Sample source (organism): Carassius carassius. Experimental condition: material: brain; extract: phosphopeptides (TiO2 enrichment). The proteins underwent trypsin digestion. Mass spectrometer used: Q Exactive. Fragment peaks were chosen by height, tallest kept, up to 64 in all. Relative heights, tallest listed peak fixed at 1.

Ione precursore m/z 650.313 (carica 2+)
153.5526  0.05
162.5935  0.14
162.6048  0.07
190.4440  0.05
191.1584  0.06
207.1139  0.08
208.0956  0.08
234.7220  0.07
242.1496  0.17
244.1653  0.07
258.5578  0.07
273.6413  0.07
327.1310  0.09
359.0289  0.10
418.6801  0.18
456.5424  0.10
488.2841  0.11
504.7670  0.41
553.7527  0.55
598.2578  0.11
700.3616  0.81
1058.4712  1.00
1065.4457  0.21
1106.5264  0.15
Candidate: LQNEDPDNLNK
P(correct): 0.90
Modifications: none
Monoisotopic mass: 1298.6103 Da
Backbone bonds with an ion: 3 of 10
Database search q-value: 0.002
Residues whose order the peaks leave open: L1-Q2, N3-D5, P6-D7, N8-K11
Matched peaks: [(242.1496, "b2"), (327.1310, "int(PDN)"), (488.2841, "y4"), (700.3616, "y6"), (1058.4712, "y9")]